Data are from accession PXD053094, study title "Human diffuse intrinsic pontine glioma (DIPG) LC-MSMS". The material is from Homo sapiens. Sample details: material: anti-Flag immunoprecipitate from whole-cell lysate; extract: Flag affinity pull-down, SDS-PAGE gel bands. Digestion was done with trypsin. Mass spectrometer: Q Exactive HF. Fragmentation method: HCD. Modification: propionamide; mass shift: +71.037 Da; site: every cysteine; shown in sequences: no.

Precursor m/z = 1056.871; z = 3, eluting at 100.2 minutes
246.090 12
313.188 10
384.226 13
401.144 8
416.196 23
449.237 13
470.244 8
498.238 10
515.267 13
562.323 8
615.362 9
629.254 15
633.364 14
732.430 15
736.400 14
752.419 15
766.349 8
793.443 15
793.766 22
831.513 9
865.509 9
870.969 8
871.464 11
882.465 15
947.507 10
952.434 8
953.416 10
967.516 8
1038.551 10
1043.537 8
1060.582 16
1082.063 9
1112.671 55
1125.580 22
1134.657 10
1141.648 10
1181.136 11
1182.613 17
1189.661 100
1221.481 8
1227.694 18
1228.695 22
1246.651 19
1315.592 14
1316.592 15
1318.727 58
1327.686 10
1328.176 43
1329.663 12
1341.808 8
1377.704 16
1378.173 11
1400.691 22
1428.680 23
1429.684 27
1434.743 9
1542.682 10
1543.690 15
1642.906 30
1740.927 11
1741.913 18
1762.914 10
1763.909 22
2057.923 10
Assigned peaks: -
Match: unidentified
Observed mass: 3167.591 Da